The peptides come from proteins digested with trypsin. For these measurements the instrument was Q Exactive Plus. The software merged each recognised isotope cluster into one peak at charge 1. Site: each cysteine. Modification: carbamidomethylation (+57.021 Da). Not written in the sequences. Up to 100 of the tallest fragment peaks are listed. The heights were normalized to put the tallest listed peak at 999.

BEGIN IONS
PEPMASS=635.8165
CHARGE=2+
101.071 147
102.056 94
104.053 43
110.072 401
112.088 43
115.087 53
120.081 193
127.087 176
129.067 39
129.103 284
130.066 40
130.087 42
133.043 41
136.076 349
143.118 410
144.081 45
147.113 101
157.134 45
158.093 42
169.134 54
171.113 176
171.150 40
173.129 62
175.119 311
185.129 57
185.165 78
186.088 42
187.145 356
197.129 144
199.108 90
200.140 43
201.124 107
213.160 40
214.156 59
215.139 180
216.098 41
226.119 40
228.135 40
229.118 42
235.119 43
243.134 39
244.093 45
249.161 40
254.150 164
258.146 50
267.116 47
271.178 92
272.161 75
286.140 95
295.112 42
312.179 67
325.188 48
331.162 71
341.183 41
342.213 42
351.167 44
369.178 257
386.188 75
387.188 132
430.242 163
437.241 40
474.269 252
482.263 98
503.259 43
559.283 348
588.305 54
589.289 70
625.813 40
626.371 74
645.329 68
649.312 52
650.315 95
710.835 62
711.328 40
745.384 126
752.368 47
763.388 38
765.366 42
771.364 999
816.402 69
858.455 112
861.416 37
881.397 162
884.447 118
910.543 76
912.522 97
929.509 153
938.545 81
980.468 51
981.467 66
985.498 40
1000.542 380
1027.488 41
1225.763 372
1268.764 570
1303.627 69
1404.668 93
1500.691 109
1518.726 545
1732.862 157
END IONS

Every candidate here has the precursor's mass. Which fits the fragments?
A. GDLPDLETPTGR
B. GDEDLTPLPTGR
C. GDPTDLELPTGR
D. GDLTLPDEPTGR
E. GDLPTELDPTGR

Selected: D, GDLTLPDEPTGR. b and y ions matched in the spectrum: 4 for A, 2 for B, 2 for C, 9 for D and 4 for E.

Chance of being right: 98%
Annotated peaks:
m/z 102.056: immonium E
m/z 112.088: immonium R-17
m/z 158.093: y1-17
m/z 175.119: y1
m/z 258.146: a3
m/z 286.140: b3
m/z 369.178: b4-18
m/z 386.188: y7(2+)
m/z 387.188: b4
m/z 430.242: y4
m/z 482.263: b5-18
m/z 559.283: y5
m/z 771.364: y7
m/z 884.447: y8
m/z 985.498: y9